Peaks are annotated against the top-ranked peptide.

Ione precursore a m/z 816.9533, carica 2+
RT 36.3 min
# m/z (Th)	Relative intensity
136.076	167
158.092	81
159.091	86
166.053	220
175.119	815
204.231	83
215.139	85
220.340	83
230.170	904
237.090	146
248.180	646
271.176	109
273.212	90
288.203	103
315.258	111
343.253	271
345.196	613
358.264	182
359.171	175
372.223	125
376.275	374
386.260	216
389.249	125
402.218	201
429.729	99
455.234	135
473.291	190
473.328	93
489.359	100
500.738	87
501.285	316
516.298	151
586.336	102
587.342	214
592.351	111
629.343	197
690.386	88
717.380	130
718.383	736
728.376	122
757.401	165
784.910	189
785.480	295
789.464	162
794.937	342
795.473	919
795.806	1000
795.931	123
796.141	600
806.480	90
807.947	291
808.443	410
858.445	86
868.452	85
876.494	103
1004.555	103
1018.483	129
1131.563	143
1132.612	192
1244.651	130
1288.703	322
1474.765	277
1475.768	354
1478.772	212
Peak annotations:
175.119,y1
288.203,y2
389.249,y3
876.494,y7
1004.555,y8
1132.612,y9
1288.703,y11
345.196,b1
402.218,b2
501.285,b3
629.343,b4
757.401,b5
858.445,b6
1018.483,b7
1131.563,b8
1244.651,b9
158.092,y1-NH3
271.176,y2-NH3
372.223,y3-NH3
473.291,a3
807.947,p-H2O++
808.443,p-NH3++
230.170,whole tag
Assignment: [TMT6plex]-DGVQQTC[Carbamidomethyl]LLTLR (prob. 0.99)
Calculated mass: 1631.8868 Da
Mass error: +3.2 ppm
Matched intensity: 38%
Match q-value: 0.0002
Precursor neutral mass: 1631.892 Da

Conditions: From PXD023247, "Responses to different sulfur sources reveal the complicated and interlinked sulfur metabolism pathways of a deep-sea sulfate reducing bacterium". The sample derives from Oceanidesulfovibrio marinus. The peptides result from digestion with trypsin. The measurements used Q Exactive Plus as the mass spectrometer and HCD for fragmentation.